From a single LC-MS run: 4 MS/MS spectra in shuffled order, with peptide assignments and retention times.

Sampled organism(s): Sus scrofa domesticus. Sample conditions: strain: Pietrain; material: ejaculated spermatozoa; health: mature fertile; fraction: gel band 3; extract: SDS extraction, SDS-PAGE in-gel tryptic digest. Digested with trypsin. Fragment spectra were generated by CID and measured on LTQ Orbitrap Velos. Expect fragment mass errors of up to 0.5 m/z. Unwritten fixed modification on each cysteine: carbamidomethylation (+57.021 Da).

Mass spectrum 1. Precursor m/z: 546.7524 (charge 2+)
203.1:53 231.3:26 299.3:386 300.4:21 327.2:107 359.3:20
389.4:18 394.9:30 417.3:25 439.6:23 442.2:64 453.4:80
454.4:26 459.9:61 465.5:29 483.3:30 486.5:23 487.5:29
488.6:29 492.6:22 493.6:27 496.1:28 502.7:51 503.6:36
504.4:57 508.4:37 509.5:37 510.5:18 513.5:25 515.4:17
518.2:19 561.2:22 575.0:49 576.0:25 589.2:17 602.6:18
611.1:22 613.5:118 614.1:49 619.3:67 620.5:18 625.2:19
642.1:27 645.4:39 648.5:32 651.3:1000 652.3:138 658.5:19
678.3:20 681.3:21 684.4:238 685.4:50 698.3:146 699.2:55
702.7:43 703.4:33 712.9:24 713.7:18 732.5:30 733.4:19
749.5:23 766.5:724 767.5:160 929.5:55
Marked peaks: 504.4 is y4; 651.3 is y5; 766.5 is y6; 327.2 is b2; 442.2 is b3; 749.5 is y6-NH3; 299.3 is a2; 652.3 is y5 iso1; 767.5 is y6 iso1
Interpretation: YYDFQQTK
Certainty: fairly high, 95%
Other contenders: none close
tR = 33.4 min

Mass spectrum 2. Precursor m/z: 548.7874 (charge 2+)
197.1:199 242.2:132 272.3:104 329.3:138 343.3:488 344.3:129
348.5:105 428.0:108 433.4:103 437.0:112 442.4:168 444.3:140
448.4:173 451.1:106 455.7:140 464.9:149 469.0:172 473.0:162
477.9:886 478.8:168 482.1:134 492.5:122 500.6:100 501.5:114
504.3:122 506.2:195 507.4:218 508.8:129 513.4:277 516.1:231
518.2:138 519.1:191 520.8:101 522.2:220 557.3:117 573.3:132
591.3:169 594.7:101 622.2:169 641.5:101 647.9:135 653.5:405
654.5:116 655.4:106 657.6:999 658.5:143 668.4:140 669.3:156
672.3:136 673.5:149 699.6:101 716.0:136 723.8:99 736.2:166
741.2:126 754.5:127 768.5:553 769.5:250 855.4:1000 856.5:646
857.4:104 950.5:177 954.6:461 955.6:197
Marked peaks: 343.3 is y3; 506.2 is y4; 653.5 is y5; 768.5 is y6; 855.4 is y7; 954.6 is y8; 477.9 is y8++; 513.4 is y9++; 242.2 is b3; 329.3 is b4; 444.3 is b5; 591.3 is b6; 754.5 is b7; 950.5 is b9; 573.3 is b6-H2O; 654.5 is y5 iso1; 769.5 is y6 iso1; 856.5 is y7 iso1; 955.6 is y8 iso1
Interpretation: AAVSDFYPVK
Certainty: high, 99%
Other contenders: none close
tR = 48.3 min

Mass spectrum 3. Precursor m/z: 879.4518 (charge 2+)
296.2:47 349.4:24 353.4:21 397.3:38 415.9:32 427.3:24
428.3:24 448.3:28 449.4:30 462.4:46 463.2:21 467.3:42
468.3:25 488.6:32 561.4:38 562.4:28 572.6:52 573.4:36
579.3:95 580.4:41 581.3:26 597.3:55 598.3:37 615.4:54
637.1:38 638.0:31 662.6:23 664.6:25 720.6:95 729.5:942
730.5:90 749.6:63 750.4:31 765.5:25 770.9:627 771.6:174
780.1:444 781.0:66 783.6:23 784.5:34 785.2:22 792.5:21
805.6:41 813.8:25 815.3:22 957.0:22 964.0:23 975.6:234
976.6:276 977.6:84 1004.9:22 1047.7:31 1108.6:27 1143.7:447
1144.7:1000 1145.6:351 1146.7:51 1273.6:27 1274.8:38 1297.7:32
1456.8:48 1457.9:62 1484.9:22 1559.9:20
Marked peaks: 462.4 is y4; 662.6 is y6; 749.6 is y7; 975.6 is y9; 1143.7 is y11; 1456.8 is y14; 615.4 is b6; 783.6 is b8; 597.3 is b6-H2O; 765.5 is b8-H2O
Interpretation: ISTPSEPAPESSILSSR
Certainty: high, 99%
Other contenders: none close
tR = 48.8 min

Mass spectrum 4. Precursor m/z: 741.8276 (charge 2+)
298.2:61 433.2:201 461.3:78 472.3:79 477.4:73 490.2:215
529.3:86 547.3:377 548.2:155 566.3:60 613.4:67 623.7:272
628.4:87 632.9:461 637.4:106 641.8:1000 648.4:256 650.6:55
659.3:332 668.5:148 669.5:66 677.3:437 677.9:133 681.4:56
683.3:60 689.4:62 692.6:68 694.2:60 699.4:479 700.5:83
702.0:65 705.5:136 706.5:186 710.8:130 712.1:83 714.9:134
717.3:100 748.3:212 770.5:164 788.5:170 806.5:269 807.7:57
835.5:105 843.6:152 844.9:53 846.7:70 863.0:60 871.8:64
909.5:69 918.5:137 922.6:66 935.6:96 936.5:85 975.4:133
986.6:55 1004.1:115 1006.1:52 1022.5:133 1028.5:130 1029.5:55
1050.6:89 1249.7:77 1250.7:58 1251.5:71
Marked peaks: 433.2 is y5; 490.2 is y6; 547.3 is y7; 648.4 is y8; 806.5 is y10; 1022.5 is y12; 641.8 is y14++; 298.2 is b3; 461.3 is b4; 548.2 is b5; 677.3 is b6; 748.3 is b7; 1050.6 is b11; 1251.5 is b14; 472.3 is y6-H2O; 529.3 is y7-H2O; 717.3 is y9-H2O; 632.9 is y14-H2O++; 668.5 is y15-H2O++; 659.3 is b6-H2O; 975.4 is b10-H2O
Interpretation: [Acetyl]-SAPYSEASTGGGGSGR
Certainty: high, 99%
Other contenders: none close
tR = 34.0 min